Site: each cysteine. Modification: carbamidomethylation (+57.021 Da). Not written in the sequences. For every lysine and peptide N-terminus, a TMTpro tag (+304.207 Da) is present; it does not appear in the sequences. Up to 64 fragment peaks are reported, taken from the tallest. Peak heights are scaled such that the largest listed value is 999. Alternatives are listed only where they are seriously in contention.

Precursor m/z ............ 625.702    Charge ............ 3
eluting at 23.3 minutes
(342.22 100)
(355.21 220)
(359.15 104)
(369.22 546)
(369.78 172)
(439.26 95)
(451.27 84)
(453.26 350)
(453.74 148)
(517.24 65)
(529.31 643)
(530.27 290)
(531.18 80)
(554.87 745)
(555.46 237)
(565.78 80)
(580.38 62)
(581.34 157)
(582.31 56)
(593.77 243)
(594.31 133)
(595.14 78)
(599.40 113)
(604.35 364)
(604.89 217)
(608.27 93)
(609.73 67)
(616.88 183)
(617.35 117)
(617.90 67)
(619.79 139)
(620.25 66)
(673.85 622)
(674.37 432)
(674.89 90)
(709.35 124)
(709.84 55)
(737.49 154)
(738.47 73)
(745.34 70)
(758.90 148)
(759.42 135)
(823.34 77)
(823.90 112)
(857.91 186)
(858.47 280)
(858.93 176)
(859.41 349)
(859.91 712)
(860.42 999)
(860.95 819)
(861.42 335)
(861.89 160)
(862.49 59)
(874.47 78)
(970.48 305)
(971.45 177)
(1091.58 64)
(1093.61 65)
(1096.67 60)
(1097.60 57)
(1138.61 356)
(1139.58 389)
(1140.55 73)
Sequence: KPAPGATDAVPSR (99%)
Modifications: only the fixed ones | Chemical formula: C70[13C]14H141N19[15N]4O24 | Calculated monoisotopic mass: 1874.0871 Da | Protein match: RNA polymerase II elongation factor ELL (ELL, P55199) | Protein positions: 164-176 | Order not fixed by the main ion series: P2-A3, P4-A6, A9-V10, P11-R13
Peaks accounted for:
m/z 529.31: y5+
m/z 673.85: b8++
m/z 369.22: b1++
m/z 1138.61: y12+
m/z 453.26: b3++
m/z 970.48: y10+
m/z 530.27: y5+ isotope
m/z 616.88: b7++
m/z 971.45: y10+ isotope
m/z 737.49: b1+
m/z 758.90: b10++
m/z 619.79: p-H2O+++
m/z 709.35: b9++ or a1+
m/z 359.15: y3+
m/z 342.22: y3-NH3+
m/z 565.78: b6++
m/z 738.47: b1+ isotope
m/z 745.34: y7+

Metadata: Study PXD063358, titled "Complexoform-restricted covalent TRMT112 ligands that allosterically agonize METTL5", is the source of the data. Taxon: Homo sapiens. The sample: strain: Ramos; material: cells; extract: streptavidin enrichment of probe-labelled proteins (protein-directed ABPP); method: TMT multiplex, MS3, Orbitrap; multiplexed conditions: DMSO or competitors FWG-1A, FWG-1B, FWG-2A, FWG-2B (50 µM, 3 h) followed by alkyne probes FWG-3A, FWG-3B, FWG-4A, FWG-4B (10 µM, 1 h); fraction: 08. Digest: trypsin. Fragmentation was done with CID. Expect fragment mass errors of up to 0.5 m/z.